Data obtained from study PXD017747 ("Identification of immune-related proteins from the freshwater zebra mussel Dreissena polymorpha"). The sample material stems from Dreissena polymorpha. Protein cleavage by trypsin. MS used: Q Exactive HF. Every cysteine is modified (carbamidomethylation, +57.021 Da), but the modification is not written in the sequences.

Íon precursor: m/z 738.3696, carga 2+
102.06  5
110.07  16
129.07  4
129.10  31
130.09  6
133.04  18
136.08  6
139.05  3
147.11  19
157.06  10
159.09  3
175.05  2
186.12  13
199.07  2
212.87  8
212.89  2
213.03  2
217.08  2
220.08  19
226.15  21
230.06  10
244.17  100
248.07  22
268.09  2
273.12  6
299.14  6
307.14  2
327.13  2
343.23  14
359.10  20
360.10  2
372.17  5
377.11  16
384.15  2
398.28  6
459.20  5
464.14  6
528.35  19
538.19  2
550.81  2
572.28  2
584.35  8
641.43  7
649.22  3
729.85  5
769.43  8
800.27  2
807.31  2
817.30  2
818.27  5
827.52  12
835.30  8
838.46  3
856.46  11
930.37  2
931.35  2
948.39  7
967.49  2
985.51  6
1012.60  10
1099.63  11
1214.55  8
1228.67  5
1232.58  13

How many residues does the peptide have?
Its length is 13 residues.

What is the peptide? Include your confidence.
1. CSESGQWIGKVPK: very strong

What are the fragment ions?
102.06: E immonium
129.10: y1-H2O
130.09: y1-NH3
133.04: a1
147.11: y1
159.09: W immonium
186.12: GK internal
199.07: SE-H2O internal
217.08: SE internal
220.08: a2
226.15: y2-H2O
230.06: b2-H2O
244.17: y2
248.07: b2
273.12: SGQ internal
343.23: y3
359.10: b3-H2O
372.17: GQW internal
377.11: b3
398.28: IGKV internal
459.20: SGQW internal
464.14: b4
528.35: y5
641.43: y6
649.22: b6
729.85: parent-NH3^2
807.31: a7
817.30: b7-H2O
818.27: b7-NH3
827.52: y7
835.30: b7
930.37: b8-H2O
931.35: b8-NH3
948.39: b8
1012.60: y9
1099.63: y10
1214.55: b11-H2O
1228.67: y11
1232.58: b11

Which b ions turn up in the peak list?
b2, b3, b4, b6, b7, b8 and b11.